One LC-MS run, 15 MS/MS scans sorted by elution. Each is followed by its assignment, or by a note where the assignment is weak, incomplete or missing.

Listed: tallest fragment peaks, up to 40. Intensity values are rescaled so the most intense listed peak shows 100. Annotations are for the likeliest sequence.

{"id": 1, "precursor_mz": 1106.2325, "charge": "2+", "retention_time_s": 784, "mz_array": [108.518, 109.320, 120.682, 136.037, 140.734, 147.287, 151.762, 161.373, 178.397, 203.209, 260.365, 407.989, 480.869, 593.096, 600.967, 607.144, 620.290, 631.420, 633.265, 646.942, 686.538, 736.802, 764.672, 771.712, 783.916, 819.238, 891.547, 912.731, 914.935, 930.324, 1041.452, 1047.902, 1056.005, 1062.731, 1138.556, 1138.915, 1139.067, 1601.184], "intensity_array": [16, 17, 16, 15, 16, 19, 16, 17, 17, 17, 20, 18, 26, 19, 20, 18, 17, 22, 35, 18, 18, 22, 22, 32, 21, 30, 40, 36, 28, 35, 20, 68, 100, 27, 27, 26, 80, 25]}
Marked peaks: -
Rank 1: no confident match

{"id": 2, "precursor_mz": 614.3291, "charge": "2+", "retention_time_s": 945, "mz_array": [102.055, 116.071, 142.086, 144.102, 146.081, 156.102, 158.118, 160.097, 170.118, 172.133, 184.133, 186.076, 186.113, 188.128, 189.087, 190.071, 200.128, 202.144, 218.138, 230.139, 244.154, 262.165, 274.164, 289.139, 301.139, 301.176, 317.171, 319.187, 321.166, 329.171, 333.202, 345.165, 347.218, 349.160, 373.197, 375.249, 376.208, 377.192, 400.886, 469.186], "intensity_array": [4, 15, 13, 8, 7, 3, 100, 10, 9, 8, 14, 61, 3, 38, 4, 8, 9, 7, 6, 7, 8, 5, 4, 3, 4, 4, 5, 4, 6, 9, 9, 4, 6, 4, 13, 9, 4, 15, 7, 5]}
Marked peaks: -
Rank 1: unknown

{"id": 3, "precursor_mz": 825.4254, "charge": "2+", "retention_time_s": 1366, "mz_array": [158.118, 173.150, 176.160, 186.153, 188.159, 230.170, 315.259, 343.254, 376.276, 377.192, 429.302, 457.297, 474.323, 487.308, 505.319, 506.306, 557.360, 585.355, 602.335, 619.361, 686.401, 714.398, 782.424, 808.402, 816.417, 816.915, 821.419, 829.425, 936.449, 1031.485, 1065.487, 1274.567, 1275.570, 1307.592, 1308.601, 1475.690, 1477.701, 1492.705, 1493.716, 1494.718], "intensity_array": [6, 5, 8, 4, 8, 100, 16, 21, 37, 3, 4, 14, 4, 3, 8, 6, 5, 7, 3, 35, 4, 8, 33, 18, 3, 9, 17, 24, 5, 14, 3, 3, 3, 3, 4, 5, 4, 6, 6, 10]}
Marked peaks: 376.276 y1+ +K[TMT6plex], 505.319 y2+ +E, 619.361 y3+ +N, 821.419 y5+ +SD, 936.449 y6+ +D, 1065.487 y7+ +E, 1307.592 y9+ +NQ, 343.254 b1+ +[TMT6plex]-L, 457.297 b2+ +N, 585.355 b3+ +Q, 714.398 b4+ +E, 829.425 b5+ +D, 1031.485 b7+ +SD, 1274.567 b9+ +NE, 487.308 y2-H2O+, 602.335 y3-NH3+, 315.259 a1+, 429.302 a2+, 557.360 a3+, 686.401 a4+, 816.417 p-H2O++, 816.915 p-NH3++, 230.170 intact tag, 1275.570 b9+ 13C, 1308.601 y9+ 13C
Rank 1: [TMT6plex]-LNQEDSDNEK[TMT6plex]
Confidence: 0.99

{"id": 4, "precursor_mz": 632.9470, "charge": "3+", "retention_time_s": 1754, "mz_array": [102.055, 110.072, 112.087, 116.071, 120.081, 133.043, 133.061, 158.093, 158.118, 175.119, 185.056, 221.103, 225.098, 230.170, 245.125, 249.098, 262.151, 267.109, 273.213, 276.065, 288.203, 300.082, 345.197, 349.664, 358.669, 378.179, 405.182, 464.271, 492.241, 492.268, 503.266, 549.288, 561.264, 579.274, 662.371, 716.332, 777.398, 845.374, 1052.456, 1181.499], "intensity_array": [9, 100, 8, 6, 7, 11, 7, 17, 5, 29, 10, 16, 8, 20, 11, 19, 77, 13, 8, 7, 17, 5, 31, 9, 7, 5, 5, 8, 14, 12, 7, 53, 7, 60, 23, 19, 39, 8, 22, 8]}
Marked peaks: 175.119 y1+ +R, 262.151 y2+ +S, 492.241 y4+ +TE, 579.274 y5+ +S, 716.332 y6+ +H, 358.669 y6++, 845.374 y7+ +E, 345.197 b1+ +[TMT6plex]-D, 492.268 b2+ +F, 549.288 b3+ +G, 662.371 b4+ +L, 777.398 b5+ +D, 1052.456 b7+ +C[Carbamidomethyl]D, 1181.499 b8+ +E, 158.093 y1-NH3+, 245.125 y2-NH3+, 561.264 y5-H2O+, 349.664 y6-H2O++, 464.271 a2+, 225.098 int. HS, 249.098 int. EH-H2O, 267.109 int. EH, 276.065 int. DC[Carbamidomethyl], 102.055 imm(E), 110.072 imm(H), 112.087 imm(R-NH3), 120.081 imm(F), 133.043 imm(C(cam)), 230.170 intact tag
Rank 1: [TMT6plex]-DFGLDC[Carbamidomethyl]DEHSTESR
Confidence: 0.99

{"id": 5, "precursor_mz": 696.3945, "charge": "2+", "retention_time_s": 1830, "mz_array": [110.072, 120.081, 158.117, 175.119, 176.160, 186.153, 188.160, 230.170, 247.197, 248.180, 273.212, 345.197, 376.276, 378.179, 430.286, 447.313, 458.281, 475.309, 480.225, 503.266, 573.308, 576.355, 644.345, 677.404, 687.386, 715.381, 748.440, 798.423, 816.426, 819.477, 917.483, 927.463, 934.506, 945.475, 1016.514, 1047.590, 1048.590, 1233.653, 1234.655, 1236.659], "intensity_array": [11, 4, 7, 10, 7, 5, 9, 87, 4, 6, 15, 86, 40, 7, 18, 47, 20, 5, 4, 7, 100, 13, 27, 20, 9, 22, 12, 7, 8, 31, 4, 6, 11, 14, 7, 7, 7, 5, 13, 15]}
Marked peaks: 376.276 y1+ +K[TMT6plex], 447.313 y2+ +A, 576.355 y3+ +E, 677.404 y4+ +T, 748.440 y5+ +A, 819.477 y6+ +A, 934.506 y7+ +D, 1047.590 y8+ +I, 345.197 b1+ +[TMT6plex]-D, 458.281 b2+ +I, 573.308 b3+ +D, 644.345 b4+ +A, 715.381 b5+ +A, 816.426 b6+ +T, 945.475 b7+ +E, 1016.514 b8+ +A, 917.483 y7-NH3+, 798.423 b6-H2O+, 927.463 b7-H2O+, 430.286 a2+, 687.386 p-H2O++, 230.170 intact tag, 1048.590 y8+ 13C
Rank 1: [TMT6plex]-DIDAATEAK[TMT6plex]
Confidence: 0.99

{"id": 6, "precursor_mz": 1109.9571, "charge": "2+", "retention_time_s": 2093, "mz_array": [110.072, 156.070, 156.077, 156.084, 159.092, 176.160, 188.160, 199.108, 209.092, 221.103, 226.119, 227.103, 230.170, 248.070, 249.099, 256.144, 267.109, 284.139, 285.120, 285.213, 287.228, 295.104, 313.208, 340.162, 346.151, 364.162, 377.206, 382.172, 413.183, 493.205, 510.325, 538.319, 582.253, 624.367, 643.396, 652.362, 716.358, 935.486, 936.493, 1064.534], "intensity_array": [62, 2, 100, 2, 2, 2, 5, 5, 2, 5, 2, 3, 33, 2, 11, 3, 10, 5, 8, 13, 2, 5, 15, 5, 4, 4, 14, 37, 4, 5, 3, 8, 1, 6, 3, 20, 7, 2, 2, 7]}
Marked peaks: 156.077 y1+ +H, 285.120 y2+ +E, 382.172 y3+ +P, 582.253 y5+ +AE, 377.206 b1+ +[TMT6plex]-M[Oxidation], 716.358 b4+ +PQN, 267.109 y2-H2O+, 364.162 y3-H2O+, 493.205 y4-H2O+, 538.319 b3-CH4SO+, 652.362 b4-CH4SO+, 1064.534 b7-CH4SO+, 199.108 int. EP-CO, 209.092 int. EP-H2O, 226.119 int. PQ, 227.103 int. EP, 248.070 int. SC[Carbamidomethyl], 256.144 int. PW-CO, 284.139 int. PW, 340.162 int. PQN, 413.183 int. PWE, 110.072 imm(H), 159.092 imm(W), 230.170 intact tag
Rank 1: [TMT6plex]-M[Oxidation]PQNPWESC[Carbamidomethyl]M[Oxidation]DAEPEH
Confidence: 0.90

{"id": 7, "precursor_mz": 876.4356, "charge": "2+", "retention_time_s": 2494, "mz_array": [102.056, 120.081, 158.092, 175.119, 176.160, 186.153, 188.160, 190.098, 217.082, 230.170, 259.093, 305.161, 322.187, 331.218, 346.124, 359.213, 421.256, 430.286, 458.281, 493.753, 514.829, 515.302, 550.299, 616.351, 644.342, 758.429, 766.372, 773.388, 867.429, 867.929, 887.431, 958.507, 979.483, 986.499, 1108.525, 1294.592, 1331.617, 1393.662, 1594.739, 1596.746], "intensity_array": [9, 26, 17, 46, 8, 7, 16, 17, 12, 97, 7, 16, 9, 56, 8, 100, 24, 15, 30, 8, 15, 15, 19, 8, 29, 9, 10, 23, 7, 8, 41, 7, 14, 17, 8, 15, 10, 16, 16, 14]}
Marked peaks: 175.119 y1+ +R, 322.187 y2+ +F, 421.256 y3+ +V, 550.299 y4+ +E, 766.372 y6+ +SE, 979.483 y8+ +NV, 1108.525 y9+ +E, 1294.592 y11+ +GE, 1393.662 y12+ +V, 359.213 b1+ +[TMT6plex]-E, 458.281 b2+ +V, 515.302 b3+ +G, 644.342 b4+ +E, 773.388 b5+ +E, 887.431 b6+ +N, 986.499 b7+ +V, 1331.617 b10+ +SEE, 158.092 y1-NH3+, 305.161 y2-NH3+, 331.218 a1+, 430.286 a2+, 616.351 a4+, 958.507 a7+, 867.429 p-H2O++, 867.929 p-NH3++, 217.082 int. SE, 259.093 int. EE, 346.124 int. SEE, 102.056 imm(E), 120.081 imm(F), 230.170 intact tag
Rank 1: [TMT6plex]-EVGEENVSEEVFR
Confidence: 0.99

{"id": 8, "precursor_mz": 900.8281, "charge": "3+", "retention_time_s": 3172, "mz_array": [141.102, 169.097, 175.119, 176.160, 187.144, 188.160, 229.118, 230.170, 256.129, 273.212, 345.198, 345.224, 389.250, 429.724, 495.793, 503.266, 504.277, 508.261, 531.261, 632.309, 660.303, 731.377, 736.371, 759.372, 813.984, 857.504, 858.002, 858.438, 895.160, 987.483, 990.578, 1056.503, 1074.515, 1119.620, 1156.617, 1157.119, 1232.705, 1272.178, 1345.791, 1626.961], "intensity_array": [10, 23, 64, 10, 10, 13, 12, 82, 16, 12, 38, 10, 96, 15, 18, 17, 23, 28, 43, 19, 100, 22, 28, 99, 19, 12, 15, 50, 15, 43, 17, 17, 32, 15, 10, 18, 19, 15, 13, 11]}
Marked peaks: 175.119 y1+ +R, 389.250 y3+ +TI, 504.277 y4+ +D, 990.578 y6+ +K[TMT6plex]E, 495.793 y6++, 1119.620 y7+ +E, 1232.705 y8+ +L, 1345.791 y9+ +L, 1626.961 y12+ +PAL, 813.984 y12++, 857.504 y13++ +S, 345.198 b1+ +[TMT6plex]-D, 531.261 b3+ +GE, 660.303 b4+ +E, 759.372 b5+ +V, 858.438 b6+ +V, 987.483 b7+ +E, 1074.515 b8+ +S, 1156.617 b17++, 1056.503 b8-H2O+, 503.266 a3+, 632.309 a4+, 731.377 a5+, 895.160 p-NH3+++, 141.102 int. PA-CO, 169.097 int. PA, 229.118 int. EV, 256.129 int. SPA, 230.170 intact tag, 858.002 y13++ 13C, 1157.119 b17++ 13C
Rank 1: [TMT6plex]-DGEEVVESPALLLEK[TMT6plex]EDTIR
Confidence: 0.99

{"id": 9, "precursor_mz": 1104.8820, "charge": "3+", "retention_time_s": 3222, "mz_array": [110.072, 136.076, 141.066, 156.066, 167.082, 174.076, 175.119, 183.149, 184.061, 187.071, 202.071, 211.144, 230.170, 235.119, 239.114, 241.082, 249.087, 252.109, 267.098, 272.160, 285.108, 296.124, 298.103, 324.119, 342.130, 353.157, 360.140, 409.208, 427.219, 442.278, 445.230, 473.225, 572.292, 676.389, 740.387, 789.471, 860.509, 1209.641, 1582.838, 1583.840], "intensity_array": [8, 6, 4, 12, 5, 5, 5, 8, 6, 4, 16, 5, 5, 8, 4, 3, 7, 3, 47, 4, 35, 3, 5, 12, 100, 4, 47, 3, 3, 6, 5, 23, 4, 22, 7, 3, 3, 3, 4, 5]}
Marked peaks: -
Rank 1: no reliable match

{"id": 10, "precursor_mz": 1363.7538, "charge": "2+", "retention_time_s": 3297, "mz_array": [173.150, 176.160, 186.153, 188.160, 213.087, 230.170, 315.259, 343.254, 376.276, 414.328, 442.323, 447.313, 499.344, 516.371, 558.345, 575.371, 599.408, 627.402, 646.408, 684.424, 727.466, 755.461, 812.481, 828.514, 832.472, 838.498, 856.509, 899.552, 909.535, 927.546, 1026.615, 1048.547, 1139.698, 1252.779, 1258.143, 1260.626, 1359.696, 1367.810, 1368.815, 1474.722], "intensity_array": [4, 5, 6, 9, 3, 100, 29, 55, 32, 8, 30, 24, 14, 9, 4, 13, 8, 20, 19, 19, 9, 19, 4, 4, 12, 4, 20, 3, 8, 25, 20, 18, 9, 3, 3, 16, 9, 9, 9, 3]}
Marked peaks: 376.276 y1+ +K[TMT6plex], 447.313 y2+ +A, 575.371 y3+ +Q, 646.408 y4+ +A, 832.472 y6+ +GE, 1048.547 y8+ +SE, 1260.626 y10+ +PD, 1359.696 y11+ +V, 1474.722 y12+ +D, 343.254 b1+ +[TMT6plex]-L, 442.323 b2+ +V, 499.344 b3+ +G, 627.402 b4+ +Q, 684.424 b5+ +G, 755.461 b6+ +A, 856.509 b7+ +T, 927.546 b8+ +A, 1026.615 b9+ +V, 1139.698 b10+ +L, 1252.779 b11+ +L, 1367.810 b12+ +D, 558.345 y3-NH3+, 838.498 b7-H2O+, 909.535 b8-H2O+, 315.259 a1+, 414.328 a2+, 599.408 a4+, 727.466 a6+, 828.514 a7+, 899.552 a8+, 213.087 int. PD, 230.170 intact tag, 1368.815 b12+ 13C
Rank 1: [TMT6plex]-LVGQGATAVLLDVPDSEGEAQAK[TMT6plex]
Confidence: 0.99

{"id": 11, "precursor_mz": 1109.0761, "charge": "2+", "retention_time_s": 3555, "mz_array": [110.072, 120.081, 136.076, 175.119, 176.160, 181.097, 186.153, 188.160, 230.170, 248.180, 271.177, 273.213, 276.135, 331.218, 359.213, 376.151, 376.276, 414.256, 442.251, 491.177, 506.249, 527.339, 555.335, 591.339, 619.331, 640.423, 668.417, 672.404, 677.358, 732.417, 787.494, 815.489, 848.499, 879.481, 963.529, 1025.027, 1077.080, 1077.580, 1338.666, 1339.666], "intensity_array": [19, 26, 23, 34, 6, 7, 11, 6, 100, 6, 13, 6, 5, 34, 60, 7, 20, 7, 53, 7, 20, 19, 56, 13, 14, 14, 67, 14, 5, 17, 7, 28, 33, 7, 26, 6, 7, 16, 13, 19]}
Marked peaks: 175.119 y1+ +R, 848.499 y7+, 963.529 y8+ +D, 1338.666 y11+ +PYD, 359.213 b1+ +[TMT6plex]-E, 506.249 b2+ +M[Oxidation], 619.331 b3+ +L, 732.417 b4+ +L, 879.481 b5+ +F, 271.177 y2-NH3+, 442.251 b2-CH4SO+, 555.335 b3-CH4SO+, 668.417 b4-CH4SO+, 815.489 b5-CH4SO+, 331.218 a1+, 591.339 a3+, 1077.080 p-CH4SO++, 376.151 int. PYD, 491.177 int. PYDD, 120.081 imm(F), 136.076 imm(Y), 230.170 intact tag, 1077.580 p-CH4SO++ 13C, 1339.666 y11+ 13C
Rank 1: [TMT6plex]-EM[Oxidation]LLFPYDDFQTAILR
Confidence: 0.90

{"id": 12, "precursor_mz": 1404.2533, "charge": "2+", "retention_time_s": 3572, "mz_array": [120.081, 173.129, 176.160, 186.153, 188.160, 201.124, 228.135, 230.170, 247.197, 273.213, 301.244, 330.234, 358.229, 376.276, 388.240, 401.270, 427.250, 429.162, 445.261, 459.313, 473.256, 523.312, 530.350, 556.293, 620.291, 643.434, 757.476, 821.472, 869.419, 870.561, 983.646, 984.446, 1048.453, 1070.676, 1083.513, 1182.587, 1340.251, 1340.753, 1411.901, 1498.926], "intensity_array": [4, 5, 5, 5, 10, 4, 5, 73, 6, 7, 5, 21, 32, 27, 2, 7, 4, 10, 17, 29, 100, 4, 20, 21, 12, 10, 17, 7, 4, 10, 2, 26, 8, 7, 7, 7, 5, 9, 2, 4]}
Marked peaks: 376.276 y1+ +K[TMT6plex], 523.312 y2+ +M[Oxidation], 821.472 y5+ +NLA, 358.229 b1+ +[TMT6plex]-Q, 473.256 b2+ +D, 620.291 b3+ +M[Oxidation], 1048.453 b7+, 459.313 y2-CH4SO+, 530.350 y3-CH4SO+, 643.434 y4-CH4SO+, 757.476 y5-CH4SO+, 870.561 y6-CH4SO+, 983.646 y7-CH4SO+, 1070.676 y8-CH4SO+, 556.293 b3-CH4SO+, 869.419 b6-CH4SO+, 984.446 b7-CH4SO+, 1083.513 b8-CH4SO+, 1182.587 b9-CH4SO+, 330.234 a1+, 445.261 a2+, 173.129 int. SL-CO, 201.124 int. SL, 228.135 int. QV, 429.162 int. PSED, 230.170 intact tag
Rank 1: [TMT6plex]-QDM[Oxidation]PSEDVVSLQVSLINLAM[Oxidation]K[TMT6plex]
Confidence: 0.90

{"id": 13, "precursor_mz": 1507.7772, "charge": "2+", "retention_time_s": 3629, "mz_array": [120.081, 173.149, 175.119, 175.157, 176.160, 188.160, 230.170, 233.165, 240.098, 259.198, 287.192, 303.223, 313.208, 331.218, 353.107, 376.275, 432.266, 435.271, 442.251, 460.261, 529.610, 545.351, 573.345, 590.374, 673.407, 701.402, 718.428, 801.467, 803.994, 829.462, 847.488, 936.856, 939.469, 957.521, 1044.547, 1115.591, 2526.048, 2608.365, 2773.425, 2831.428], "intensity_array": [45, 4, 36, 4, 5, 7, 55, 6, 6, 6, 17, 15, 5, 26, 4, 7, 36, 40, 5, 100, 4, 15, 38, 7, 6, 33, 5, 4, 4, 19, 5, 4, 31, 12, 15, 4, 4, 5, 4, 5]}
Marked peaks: 175.119 y1+ +R, 435.271 y3+ +FL, 939.469 y7+, 331.218 b1+ +[TMT6plex]-T, 460.261 b2+ +E, 573.345 b3+ +I, 701.402 b4+ +Q, 829.462 b5+ +Q, 957.521 b6+ +Q, 1044.547 b7+ +S, 1115.591 b8+ +A, 442.251 b2-H2O+, 303.223 a1+, 432.266 a2+, 545.351 a3+, 673.407 a4+, 801.467 a5+, 120.081 imm(F), 230.170 intact tag
Rank 1: [TMT6plex]-TEIQQQSALSLLNGTFDFQNDFLR
Confidence: 0.90

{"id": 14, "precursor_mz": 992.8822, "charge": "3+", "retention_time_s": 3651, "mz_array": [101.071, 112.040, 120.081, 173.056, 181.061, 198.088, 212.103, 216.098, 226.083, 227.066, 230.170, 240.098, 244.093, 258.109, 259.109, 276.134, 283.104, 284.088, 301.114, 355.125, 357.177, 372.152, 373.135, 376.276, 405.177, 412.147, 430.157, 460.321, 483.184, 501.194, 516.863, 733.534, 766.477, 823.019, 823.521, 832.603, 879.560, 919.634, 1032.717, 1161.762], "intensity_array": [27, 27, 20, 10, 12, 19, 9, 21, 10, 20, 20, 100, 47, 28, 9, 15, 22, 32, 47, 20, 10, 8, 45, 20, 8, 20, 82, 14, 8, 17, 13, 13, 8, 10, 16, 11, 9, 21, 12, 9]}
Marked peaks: 376.276 y1+ +K[TMT6plex], 733.534 y2+ +K[TMT6plex], 832.603 y3+ +V, 919.634 y4+ +S, 460.321 y4++, 1032.717 y5+ +L, 516.863 y5++, 1161.762 y6+ +E, 766.477 y9++ +QEL, 823.019 y10++ +L, 879.560 y11++ +I, 258.109 b2+ +[Acetyl]-SQ, 373.135 b3+ +D, 430.157 b4+ +G, 501.194 b5+ +A, 240.098 b2-H2O+, 355.125 b3-H2O+, 412.147 b4-H2O+, 483.184 b5-H2O+, 173.056 int. DG, 198.088 int. SQ-H2O, 216.098 int. SQ, 244.093 int. QD, 276.134 int. QF, 301.114 int. QDG, 357.177 int. QEV, 372.152 int. QDGA, 405.177 int. FQE, 101.071 imm(Q), 120.081 imm(F), 230.170 intact tag, 823.521 y10++ 13C
Rank 1: [Acetyl]-SQDGASQFQEVILQELELSVK[TMT6plex]K[TMT6plex]
Confidence: 0.99

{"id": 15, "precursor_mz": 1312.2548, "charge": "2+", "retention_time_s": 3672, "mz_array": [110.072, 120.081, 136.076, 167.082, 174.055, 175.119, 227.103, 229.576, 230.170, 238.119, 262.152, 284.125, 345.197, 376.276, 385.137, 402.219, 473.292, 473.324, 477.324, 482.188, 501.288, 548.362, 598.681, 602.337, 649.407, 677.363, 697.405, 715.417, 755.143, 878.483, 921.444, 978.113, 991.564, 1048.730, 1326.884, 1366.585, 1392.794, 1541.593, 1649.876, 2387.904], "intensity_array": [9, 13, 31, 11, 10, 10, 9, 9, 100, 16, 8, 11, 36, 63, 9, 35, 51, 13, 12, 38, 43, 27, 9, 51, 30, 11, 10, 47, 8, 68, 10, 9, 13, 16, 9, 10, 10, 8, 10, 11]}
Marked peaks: 376.276 y1+ +K[TMT6plex], 477.324 y2+ +T, 548.362 y3+ +A, 649.407 y4+ +T, 345.197 b1+ +[TMT6plex]-D, 402.219 b2+ +G, 501.288 b3+ +V, 602.337 b4+ +T, 715.417 b5+ +L, 878.483 b6+ +Y, 991.564 b7+ +L, 697.405 b5-H2O+, 473.292 a3+, 136.076 imm(Y), 230.170 intact tag
Rank 1: [TMT6plex]-DGVTLYLLQSVDQSLLTATK[TMT6plex]
Confidence: 0.99

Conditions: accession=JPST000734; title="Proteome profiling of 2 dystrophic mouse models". Material from Mus musculus was analysed. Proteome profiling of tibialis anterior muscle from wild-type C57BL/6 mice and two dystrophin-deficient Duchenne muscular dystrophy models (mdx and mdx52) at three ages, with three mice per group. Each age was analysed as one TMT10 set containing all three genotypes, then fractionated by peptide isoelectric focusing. Recorded for this sample: strain: C57BL/6 background; material: tibialis anterior muscle; health: mixed: healthy and Duchenne muscular dystrophy models; time: 80 weeks of age; multiplexed genotypes: wild type, mdx, mdx52 (3 mice each); fraction: IEF fraction 16. Proteolysis was carried out with trypsin. The peptide ions were fragmented by HCD; the mass spectrometer was Q Exactive.